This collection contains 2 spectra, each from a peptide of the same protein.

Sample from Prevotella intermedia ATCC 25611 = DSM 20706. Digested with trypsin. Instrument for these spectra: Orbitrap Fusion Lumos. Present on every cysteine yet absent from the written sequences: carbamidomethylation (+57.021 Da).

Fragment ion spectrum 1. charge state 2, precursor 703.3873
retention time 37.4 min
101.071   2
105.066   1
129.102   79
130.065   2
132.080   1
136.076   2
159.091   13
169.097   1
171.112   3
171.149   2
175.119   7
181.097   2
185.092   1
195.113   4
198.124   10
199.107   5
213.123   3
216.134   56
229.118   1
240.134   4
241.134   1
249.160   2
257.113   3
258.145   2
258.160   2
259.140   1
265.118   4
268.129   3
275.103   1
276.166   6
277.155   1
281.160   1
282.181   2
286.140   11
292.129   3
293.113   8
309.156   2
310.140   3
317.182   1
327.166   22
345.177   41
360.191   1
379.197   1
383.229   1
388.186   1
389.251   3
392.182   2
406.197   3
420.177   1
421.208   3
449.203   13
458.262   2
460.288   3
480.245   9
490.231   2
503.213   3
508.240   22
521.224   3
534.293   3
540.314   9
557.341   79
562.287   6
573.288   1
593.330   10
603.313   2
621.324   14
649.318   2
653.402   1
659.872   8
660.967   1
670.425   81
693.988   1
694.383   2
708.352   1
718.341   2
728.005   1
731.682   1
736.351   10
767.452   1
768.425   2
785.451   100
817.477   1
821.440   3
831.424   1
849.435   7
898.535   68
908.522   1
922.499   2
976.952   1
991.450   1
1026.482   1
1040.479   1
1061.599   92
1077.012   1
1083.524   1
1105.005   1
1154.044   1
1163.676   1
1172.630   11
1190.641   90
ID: SKEYIDIPAITR
Estimated probability: 0.99
Labelled peaks:
785.451	y7
1061.599	y9
1190.641	y10
670.425	y6
557.341	y5
898.535	y8
216.134	b2
345.177	b3
327.166	b3-H2O
508.240	b4
621.324	b5
1172.630	y10-H2O
736.351	b6
198.124	b2-H2O
593.330	a5
540.314	y5-NH3
480.245	a4
659.872	y11^2
293.113	int. EY
175.119	y1
849.435	b7
276.166	y2
199.107	b2-NH3
265.118	int. EY-CO
240.134	int. KE-H2O
521.224	int. EYID
460.288	y4
821.440	a7
421.208	int. KEY
534.293	int. KEYI
389.251	y3
406.197	int. EYI
392.182	int. YID
249.160	int. YI-CO
718.341	b6-H2O
694.383	prec-H2O^2
490.231	b4-H2O
282.181	int. IPA
136.076	immonium Y
603.313	b5-H2O
768.425	y7-NH3
258.145	int. KE
275.103	int. EY-H2O
831.424	b7-H2O
229.118	int. ID
169.097	int. PA
653.402	y6-NH3
388.186	int. EYI-H2O
708.352	a6
383.229	int. PAIT
259.140	y2-NH3
317.182	a3
277.155	int. YI

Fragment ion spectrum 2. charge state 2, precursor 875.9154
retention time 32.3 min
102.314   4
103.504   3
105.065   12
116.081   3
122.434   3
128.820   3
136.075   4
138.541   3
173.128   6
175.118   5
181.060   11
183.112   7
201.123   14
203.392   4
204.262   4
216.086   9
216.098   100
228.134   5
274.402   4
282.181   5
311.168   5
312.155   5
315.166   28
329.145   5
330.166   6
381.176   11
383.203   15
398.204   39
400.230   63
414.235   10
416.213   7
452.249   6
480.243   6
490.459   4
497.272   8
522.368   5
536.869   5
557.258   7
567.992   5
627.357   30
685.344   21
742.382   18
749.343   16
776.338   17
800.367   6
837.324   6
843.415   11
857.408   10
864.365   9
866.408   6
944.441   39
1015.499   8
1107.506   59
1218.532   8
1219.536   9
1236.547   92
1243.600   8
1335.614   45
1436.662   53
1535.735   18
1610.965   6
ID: SQVTVEYSDDNIPQR
Estimated probability: 0.99
Labelled peaks:
216.098	b2
1236.547	y10
400.230	y3
1107.506	y9
1436.662	y12
1335.614	y11
944.441	y8
398.204	b4-H2O
627.357	y5
315.166	b3
1535.735	y13
742.382	y6
383.203	y3-NH3
201.123	int. VT
857.408	y7
1219.536	y10-H2O+i
1218.532	y10-H2O
497.272	b5-H2O
416.213	b4
183.112	int. VT-H2O
330.166	int. TVE
173.128	int. VT-CO
312.155	int. TVE-H2O
175.118	y1
228.134	int. QV
136.075	immonium Y
Likely also present: AAEGIDLSKDPM[+15.9949]AMQR (2+, m/z 874.92): b4 329.145, b6 557.258, y6 749.343, y7 864.365

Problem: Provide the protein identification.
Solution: S-adenosylmethionine synthase (metK, A0A1P8JIW5).

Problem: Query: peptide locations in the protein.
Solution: SKEYIDIPAITR (58-69), SQVTVEYSDDNIPQR (167-181).

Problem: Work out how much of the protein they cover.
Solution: 6% (27 of 430 residues).